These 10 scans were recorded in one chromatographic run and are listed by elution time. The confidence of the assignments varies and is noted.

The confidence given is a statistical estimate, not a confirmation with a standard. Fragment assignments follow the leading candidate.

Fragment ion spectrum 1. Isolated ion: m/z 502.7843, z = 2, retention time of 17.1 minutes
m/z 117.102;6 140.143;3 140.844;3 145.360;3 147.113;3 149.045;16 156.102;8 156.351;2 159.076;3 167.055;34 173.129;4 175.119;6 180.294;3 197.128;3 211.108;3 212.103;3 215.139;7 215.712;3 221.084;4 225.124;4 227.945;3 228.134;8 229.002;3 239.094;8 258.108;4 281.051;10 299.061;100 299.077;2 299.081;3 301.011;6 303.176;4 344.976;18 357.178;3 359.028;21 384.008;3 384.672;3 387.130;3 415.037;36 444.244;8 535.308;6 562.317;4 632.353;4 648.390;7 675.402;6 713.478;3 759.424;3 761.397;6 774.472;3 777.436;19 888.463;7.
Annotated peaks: y1 = 147.113, b2-NH3 = 211.108, b2 = 228.134, b3 = 357.178, y7-H2O^2 = 444.244, y4 = 535.308, y5 = 648.390, y6-H2O = 759.424, y6 = 777.436, y7-NH3 = 888.463
Assignment: VQEISK[+72.0211]TK, probability 0.85
Precursor error: -0.9 ppm

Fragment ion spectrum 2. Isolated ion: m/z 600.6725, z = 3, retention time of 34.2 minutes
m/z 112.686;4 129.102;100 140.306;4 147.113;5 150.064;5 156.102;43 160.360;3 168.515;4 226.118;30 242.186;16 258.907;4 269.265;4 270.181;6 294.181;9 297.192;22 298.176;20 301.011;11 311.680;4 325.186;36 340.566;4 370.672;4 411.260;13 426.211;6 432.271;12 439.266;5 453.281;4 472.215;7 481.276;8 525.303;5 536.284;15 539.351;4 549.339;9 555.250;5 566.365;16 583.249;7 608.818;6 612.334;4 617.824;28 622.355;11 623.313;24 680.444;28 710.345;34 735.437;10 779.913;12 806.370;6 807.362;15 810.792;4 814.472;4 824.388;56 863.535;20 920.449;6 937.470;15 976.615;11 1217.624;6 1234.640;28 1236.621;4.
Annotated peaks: y1-H2O = 129.102, y1 = 147.113, internal PGA = 226.118, b2 = 242.186, internal PK[+72.0211]-CO = 270.181, y2 = 294.181, internal PK[+72.0211] = 298.176, internal PGAV = 325.186, internal PK[+72.0211]I = 411.260, b8^2 = 432.271, internal PK[+72.0211]IN = 525.303, y5 = 536.284, b6-NH3 = 549.339, b6 = 566.365, y11-H2O^2 = 608.818, internal PK[+72.0211]INS = 612.334, y11^2 = 617.824, internal PGAVPK[+72.0211] = 622.355, y6 = 623.313, y7 = 710.345, y15^2 = 779.913, y8-H2O = 806.370, y8-NH3 = 807.362, y8 = 824.388, b8 = 863.535, y9-NH3 = 920.449, y9 = 937.470, b9 = 976.615, y11-NH3 = 1217.624, y11 = 1234.640
Assignment: LKPGAVPK[+72.0211]INSSGGQFK, probability 0.90
Precursor error: +0.9 ppm

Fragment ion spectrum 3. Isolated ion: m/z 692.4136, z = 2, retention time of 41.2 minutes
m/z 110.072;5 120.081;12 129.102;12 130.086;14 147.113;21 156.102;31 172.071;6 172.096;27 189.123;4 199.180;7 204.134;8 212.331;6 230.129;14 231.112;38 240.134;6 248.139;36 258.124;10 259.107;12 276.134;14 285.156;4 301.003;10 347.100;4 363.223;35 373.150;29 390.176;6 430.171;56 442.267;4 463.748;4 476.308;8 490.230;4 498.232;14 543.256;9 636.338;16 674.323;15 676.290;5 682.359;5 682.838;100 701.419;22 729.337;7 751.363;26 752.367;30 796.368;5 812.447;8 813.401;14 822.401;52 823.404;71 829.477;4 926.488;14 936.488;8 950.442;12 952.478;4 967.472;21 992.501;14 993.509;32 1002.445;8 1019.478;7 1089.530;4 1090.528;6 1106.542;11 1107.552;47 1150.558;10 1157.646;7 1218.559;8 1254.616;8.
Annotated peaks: y1-H2O = 129.102, y1-NH3 = 130.086, y1 = 147.113, a2 = 199.180, b4 = 442.267, y6 = 701.419, y7-NH3 = 812.447, y7 = 829.477, y10 = 1157.646
Assignment: LINTLQPGSIK[+72.0211]K, probability 0.40

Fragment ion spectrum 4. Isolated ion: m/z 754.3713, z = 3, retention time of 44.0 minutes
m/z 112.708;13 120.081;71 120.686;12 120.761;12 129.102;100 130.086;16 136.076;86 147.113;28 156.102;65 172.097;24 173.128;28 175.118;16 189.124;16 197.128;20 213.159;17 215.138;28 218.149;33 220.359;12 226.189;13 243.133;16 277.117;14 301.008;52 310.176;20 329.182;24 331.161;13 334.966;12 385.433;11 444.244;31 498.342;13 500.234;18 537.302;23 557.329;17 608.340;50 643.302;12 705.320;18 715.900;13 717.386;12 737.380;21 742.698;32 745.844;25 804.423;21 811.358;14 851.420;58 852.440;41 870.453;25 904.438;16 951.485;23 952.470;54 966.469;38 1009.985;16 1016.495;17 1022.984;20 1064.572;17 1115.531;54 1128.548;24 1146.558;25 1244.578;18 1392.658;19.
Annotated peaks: immonium F = 120.081, y1-H2O = 129.102, y1-NH3 = 130.086, immonium Y = 136.076, y1 = 147.113, a2 = 215.138, b2 = 243.133, internal FE = 277.117, y2 = 310.176, internal PSK[+72.0211]D = 500.234, y4 = 537.302, y5 = 608.340, y6 = 737.380, y7 = 851.420, b7-H2O = 852.440, b7 = 870.453, y8 = 952.470, y16^2 = 1009.985, y9 = 1115.531, b9-H2O = 1128.548, b9 = 1146.558, y10 = 1244.578, b11-H2O = 1392.658
Assignment: EIKPSK[+72.0211]DFEYTNEANIYK, probability 0.75 or EIK[+72.0211]PSKDFEYTNEANIYK, probability 0.15

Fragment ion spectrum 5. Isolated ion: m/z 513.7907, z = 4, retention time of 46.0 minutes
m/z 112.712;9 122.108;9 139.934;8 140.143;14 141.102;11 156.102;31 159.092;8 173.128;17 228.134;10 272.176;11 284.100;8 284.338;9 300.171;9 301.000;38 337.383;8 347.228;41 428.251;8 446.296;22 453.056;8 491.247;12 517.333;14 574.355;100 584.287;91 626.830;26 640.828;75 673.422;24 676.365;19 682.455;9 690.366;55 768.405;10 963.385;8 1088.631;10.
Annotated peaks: immonium W = 159.092, internal VGA = 228.134, a2 = 272.176, b2 = 300.171, y2 = 347.228, y3 = 446.296, y4 = 517.333, y5 = 574.355, b9^2 = 584.287, b10^2 = 640.828, y6 = 673.422, b11^2 = 690.366, b13^2 = 768.405
Assignment: LWNTFHRPDLVVGAVKK[+72.0211], probability 0.50 or LWNTFHRPDLVVGAVK[+72.0211]K, probability 0.35

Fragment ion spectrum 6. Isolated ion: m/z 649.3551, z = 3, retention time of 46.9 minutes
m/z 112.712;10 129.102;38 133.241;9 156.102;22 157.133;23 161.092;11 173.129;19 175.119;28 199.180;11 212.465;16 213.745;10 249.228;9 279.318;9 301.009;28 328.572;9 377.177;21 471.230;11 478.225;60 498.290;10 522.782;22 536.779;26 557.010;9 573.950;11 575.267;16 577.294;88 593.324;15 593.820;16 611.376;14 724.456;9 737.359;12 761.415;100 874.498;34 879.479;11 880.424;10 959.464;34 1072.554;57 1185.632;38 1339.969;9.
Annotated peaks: a2 = 161.092, y1 = 175.119, y3 = 377.177, b8-H2O^2 = 471.230, y4 = 478.225, internal PSK[+72.0211]L = 498.290, b9^2 = 536.779, b5 = 575.267, y5 = 577.294, b10^2 = 593.324, b10^2 isotope = 593.820, internal PSK[+72.0211]LL = 611.376, internal PSK[+72.0211]LLI = 724.456, y7 = 761.415, y8 = 874.498, y15^2 = 879.479, b8 = 959.464, b9 = 1072.554, b10 = 1185.632
Assignment: STEEKPSK[+72.0211]LLIAVTSDR, probability 0.90
Precursor error: +3.4 ppm

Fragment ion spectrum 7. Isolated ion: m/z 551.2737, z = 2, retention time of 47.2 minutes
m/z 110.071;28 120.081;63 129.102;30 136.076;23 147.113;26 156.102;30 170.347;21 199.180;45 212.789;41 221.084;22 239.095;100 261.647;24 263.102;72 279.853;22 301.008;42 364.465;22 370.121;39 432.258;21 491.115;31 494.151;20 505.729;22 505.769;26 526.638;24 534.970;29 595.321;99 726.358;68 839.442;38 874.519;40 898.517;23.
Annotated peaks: immonium F = 120.081, immonium Y = 136.076, b2 = 263.102, y3 = 432.258, y4 = 595.321, y5 = 726.358, y6 = 839.442
Assignment: FDLMYGK[+72.0211]R, probability 0.90
Precursor error: +0.3 ppm

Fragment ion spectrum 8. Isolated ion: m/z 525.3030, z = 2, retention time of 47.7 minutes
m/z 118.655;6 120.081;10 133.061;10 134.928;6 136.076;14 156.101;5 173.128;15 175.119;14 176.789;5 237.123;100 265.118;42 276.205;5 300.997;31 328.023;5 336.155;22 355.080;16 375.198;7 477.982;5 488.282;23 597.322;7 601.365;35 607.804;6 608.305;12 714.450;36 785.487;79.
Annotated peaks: immonium Y = 136.076, y1 = 175.119, a2 = 237.123, b2 = 265.118, b3 = 336.155, y3 = 375.198, y4 = 488.282, y5 = 601.365, y6 = 714.450, y7 = 785.487
Assignment: TYALLLAER, probability 0.99
Precursor error: -0.2 ppm

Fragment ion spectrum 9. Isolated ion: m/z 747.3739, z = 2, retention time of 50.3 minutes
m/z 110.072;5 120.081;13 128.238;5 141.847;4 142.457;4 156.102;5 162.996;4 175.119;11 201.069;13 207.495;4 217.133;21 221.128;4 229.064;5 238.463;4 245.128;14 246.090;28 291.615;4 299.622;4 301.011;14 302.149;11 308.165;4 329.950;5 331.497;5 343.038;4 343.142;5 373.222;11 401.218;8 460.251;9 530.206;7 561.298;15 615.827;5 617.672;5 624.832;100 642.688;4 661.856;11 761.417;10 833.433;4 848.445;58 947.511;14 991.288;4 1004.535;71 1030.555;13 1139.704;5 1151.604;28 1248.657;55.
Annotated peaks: immonium F = 120.081, y1 = 175.119, internal PF-CO = 217.133, b2-NH3 = 229.064, internal PF = 245.128, b2 = 246.090, internal PFG = 302.149, b3 = 343.142, internal PFGV = 401.218, y4 = 460.251, b5-NH3 = 530.206, y5 = 561.298, y11-H2O^2 = 615.827, y11^2 = 624.832, y6 = 761.417, y7 = 848.445, y8 = 947.511, y9 = 1004.535, y10 = 1151.604, y11 = 1248.657
Assignment: MNPFGVSK[+72.0211]TGLDR, probability 0.90
Precursor error: -0.8 ppm

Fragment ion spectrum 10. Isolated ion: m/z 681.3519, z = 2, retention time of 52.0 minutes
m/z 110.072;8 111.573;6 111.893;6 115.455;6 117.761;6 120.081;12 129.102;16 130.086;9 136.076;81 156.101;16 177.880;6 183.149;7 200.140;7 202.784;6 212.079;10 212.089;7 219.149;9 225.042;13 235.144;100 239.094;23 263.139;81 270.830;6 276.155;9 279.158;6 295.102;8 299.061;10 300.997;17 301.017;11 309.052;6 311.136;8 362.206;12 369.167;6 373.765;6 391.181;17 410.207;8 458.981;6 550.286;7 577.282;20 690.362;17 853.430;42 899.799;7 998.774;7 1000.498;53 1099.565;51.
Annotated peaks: immonium F = 120.081, y1-H2O = 129.102, y1-NH3 = 130.086, immonium Y = 136.076, a2 = 235.144, b2 = 263.139, y2 = 276.155, internal FY = 311.136, b3 = 362.206, y3 = 391.181, internal VFY = 410.207, y8^2 = 550.286, y4 = 577.282, y5 = 690.362, y6 = 853.430, y7 = 1000.498, y8 = 1099.565
Assignment: YVVFYIK[+58.0055]DEK, probability 0.75

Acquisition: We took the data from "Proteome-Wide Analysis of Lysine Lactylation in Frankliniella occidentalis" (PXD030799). The sample derives from Frankliniella sp. BIOUG14947-G11. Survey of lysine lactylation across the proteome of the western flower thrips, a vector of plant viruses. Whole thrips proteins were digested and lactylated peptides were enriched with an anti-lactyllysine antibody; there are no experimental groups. The sample: material: whole insect; extract: anti-lactyllysine immunoaffinity enrichment. The sample was digested using trypsin. Instrument: Q Exactive HF, HCD.